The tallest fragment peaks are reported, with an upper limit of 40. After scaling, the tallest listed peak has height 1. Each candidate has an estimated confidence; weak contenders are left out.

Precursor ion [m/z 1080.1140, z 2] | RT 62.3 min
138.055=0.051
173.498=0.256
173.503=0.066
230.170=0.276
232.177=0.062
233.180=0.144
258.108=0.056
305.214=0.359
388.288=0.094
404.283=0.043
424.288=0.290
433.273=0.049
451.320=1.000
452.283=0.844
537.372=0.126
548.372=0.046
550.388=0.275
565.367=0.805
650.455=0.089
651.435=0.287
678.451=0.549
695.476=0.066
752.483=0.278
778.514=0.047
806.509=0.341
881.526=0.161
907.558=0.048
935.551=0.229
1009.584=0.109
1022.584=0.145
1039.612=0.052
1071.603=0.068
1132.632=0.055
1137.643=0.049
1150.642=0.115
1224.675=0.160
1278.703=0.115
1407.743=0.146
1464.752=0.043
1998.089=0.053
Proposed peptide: (tmtpro)-FLLQESQQETTVK(tmtpro), 99%
Modified residues: a TMTpro tag on the N-terminus and a TMTpro tag on K13; Theoretical neutral mass: 2158.2131 Da; Precursor mass error: +0.2 ppm; Share of listed intensity explained: 84%; Backbone bonds with an ion: 12 of 12; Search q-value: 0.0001; Precursor neutral mass: 2158.213 Da; Stretches of unproven order: none
Explained peaks: 258.108 QE internal, 305.214 whole tag, 424.288 a1, 451.320 y1, 452.283 b1, 537.372 a2, 550.388 y2, 565.367 b2, 650.455 a3, 651.435 y3, 678.451 b3, 752.483 y4, 778.514 a4, 806.509 b4, 881.526 y5, 907.558 a5, 935.551 b5, 1009.584 y6, 1022.584 b6, 1071.603 precursor-NH3++, 1132.632 b7-H2O, 1137.643 y7, 1150.642 b7, 1224.675 y8, 1278.703 b8, 1407.743 b9, 1464.752 y10-NH3

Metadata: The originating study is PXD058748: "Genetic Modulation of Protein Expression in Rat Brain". Sample from Rattus norvegicus. Peptides were produced with trypsin as the protease. Acquisition: HCD on Orbitrap Fusion.